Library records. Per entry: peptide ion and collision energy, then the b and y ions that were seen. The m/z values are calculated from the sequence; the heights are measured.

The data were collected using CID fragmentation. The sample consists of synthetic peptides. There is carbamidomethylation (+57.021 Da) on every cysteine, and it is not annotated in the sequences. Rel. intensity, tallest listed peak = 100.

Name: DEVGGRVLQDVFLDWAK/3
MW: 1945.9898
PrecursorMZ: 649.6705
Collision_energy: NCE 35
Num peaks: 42
218.150 2 y2
245.077 24 b2
307.648 1 b6++
344.145 11 b3
357.182 1 b7++
390.208 4 y6++
401.167 2 b4
404.229 5 y3
413.725 5 b8++
439.742 2 y7++
458.188 1 b5
477.754 11 b9++
497.256 1 y8++
519.256 16 y4
535.267 20 b10++
561.285 2 y9++
584.801 53 b11++
614.289 1 b6
617.827 3 y10++
632.340 22 y5
658.336 5 b12++
667.361 1 y11++
713.358 3 b7
714.878 17 b13++
745.412 1 y12++
772.391 5 b14++
773.922 6 y13++
779.409 73 y6
802.433 100 y14++
826.442 5 b8
851.967 95 y15++
865.431 3 b15++
878.477 4 y7
900.949 8 b16++
916.489 1 y16++
954.500 2 b9
993.504 9 y8
1069.527 5 b10
1121.563 3 y9
1168.596 2 b11
1234.647 1 y10
1315.664 1 b12

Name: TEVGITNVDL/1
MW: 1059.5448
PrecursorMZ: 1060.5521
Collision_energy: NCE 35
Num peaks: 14
330.166 1 b3
346.197 1 y3
387.187 1 b4
460.240 1 y4
500.271 7 b5
561.288 13 y5
601.319 7 b6
674.372 2 y6
715.362 11 b7
731.393 9 y7
814.430 100 b8
830.462 28 y8
929.457 36 b9
959.504 1 y9

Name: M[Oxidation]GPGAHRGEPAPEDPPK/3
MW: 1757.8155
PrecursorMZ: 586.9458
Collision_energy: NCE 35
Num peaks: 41
171.113 1 y3++
205.064 1 b2
244.166 2 y2
284.121 1 b6++
293.148 1 y5++
302.117 1 b3
341.218 27 y3
359.138 1 b4
362.171 1 b7++
377.193 1 y7++
390.682 1 b8++
425.719 1 y8++
430.175 1 b5
455.203 6 b9++
456.245 1 y4
490.240 1 y9++
503.730 1 b10++
539.248 3 b11++
567.234 1 b6
587.775 1 b12++
596.801 1 y11++
652.296 1 b13++
665.331 1 y12++
682.341 1 y6
700.849 2 y13++
709.810 100 b14++
723.336 1 b7
729.360 1 y14++
753.378 1 y7
758.336 1 b15++
777.887 3 y15++
780.357 1 b8
806.397 1 y16++
806.862 1 b16++
850.430 3 y8
909.400 2 b9
979.473 1 y9
1006.452 1 b10
1036.495 1 y10
1077.489 1 b11
1418.612 1 b14

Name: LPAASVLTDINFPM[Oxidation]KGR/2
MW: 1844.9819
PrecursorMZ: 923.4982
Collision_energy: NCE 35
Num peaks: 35
282.181 6 b3
353.218 15 b4
360.235 4 y3
440.250 7 b5
489.763 1 y8++
507.271 5 y4
539.319 47 b6
604.324 88 y5
652.403 24 b7
654.342 8 y11++
703.877 9 y12++
747.393 9 y13++
751.392 40 y6
753.451 13 b8
782.911 17 y14++
818.430 27 y15++
836.442 6 b16++
865.435 67 y7
866.956 48 y16++
868.477 96 b9
978.519 95 y8
981.562 23 b10
1093.546 61 y9
1095.604 25 b11
1194.594 100 y10
1242.673 32 b12
1307.678 91 y11
1339.726 2 b13
1406.746 18 y12
1486.761 2 b14
1493.778 18 y13
1564.815 4 y14
1614.856 7 b15
1635.852 3 y15
1671.877 2 b16

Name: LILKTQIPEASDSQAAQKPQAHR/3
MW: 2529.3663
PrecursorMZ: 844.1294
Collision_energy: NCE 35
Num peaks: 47
285.205 1 b5++
312.178 2 y2
340.259 5 b3
349.234 1 b6++
383.215 2 y3
454.302 7 b8++
468.262 6 y8++
468.354 6 b4
511.274 36 y4
554.342 1 b10++
569.402 10 b5
608.326 37 y5
611.326 13 y11++
655.372 3 b12++
697.461 15 b6
712.355 10 y13++
736.421 10 y6
747.874 17 y14++
798.436 5 b15++
810.545 40 b7
812.395 31 y15++
833.954 6 b16++
860.922 100 y16++
864.480 5 y7
907.598 1 b8
917.464 12 y17++
935.517 5 y8
962.031 2 b18++
981.493 22 y18++
1006.554 5 y9
1010.557 2 b19++
1032.017 93 y19++
1036.640 4 b9
1074.587 1 b20++
1096.064 5 y20++
1107.677 1 b10
1134.613 3 y10
1152.606 12 y21++
1194.709 1 b11
1221.645 7 y11
1309.736 4 b12
1336.672 1 y12
1423.704 1 y13
1494.741 1 y14
1595.864 1 b15
1720.836 1 y16
1794.960 1 b17

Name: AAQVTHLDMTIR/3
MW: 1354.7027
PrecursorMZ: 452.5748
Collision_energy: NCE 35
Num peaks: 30
143.081 6 b2
175.119 3 y1
195.129 1 y3++
271.140 7 b3
288.203 1 y2
304.661 1 b6++
318.163 1 y5++
361.203 1 b7++
370.208 5 b4
374.705 2 y6++
389.251 4 y3
418.717 3 b8++
443.234 16 y7++
471.256 1 b5
484.237 3 b9++
493.758 26 y8++
520.291 3 y4
534.761 2 b10++
543.292 34 y9++
591.303 1 b11++
607.322 100 y10++
608.315 18 b6
635.318 4 y5
642.840 6 y11++
721.399 1 b7
748.402 1 y6
836.426 1 b8
885.461 1 y7
967.467 1 b9
986.509 1 y8